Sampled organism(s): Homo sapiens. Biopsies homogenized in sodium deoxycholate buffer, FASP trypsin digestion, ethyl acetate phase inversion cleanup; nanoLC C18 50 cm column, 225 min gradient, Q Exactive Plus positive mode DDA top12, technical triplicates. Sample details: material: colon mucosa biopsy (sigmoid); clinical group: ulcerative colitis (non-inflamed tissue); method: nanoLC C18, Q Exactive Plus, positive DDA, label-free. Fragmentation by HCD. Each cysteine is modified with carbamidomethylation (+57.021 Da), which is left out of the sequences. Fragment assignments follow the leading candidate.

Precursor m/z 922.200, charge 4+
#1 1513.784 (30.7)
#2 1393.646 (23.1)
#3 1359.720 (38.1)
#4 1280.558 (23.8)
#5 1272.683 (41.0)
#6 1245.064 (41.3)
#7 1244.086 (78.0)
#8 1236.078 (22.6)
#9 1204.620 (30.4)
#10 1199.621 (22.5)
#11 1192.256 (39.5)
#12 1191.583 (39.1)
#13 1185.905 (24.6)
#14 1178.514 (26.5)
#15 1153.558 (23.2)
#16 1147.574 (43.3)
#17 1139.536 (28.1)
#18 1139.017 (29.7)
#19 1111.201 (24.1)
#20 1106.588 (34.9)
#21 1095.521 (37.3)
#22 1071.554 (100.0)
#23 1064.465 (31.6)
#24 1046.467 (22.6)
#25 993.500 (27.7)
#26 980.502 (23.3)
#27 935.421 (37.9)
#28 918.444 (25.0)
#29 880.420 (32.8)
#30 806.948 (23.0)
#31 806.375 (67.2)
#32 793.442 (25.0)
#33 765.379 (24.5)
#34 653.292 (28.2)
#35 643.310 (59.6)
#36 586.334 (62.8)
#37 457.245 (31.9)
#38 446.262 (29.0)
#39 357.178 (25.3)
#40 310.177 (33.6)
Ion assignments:
310.177 y2
457.245 y3
643.310 y5
806.375 y6
935.421 y7
1064.465 y8
1178.514 y9
1139.017 y18(2+)
1244.086 y20(2+)
1191.583 y29(3+)
357.178 b3
1199.621 b10
1147.574 b19(2+)
765.379 b19(3+)
1046.467 y8-H2O
Peptide call: IDQEELNKTKPIWTRNPDDITNEEYGEFYK
Probability: 0.90
Calculated mass: 3684.7584 Da
Matched intensity: 41%
Backbone bonds with an ion: 12 of 29
Source protein: Heat shock protein HSP 90-alpha (HSP90AA1, P07900)
Protein's organism: Homo sapiens
Precursor neutral mass: 3684.771 Da
Stretches of unproven order: D2-Q3, E4-K10, P11-I12, W13-D19, I20-T21, G26-E27, Y29-K30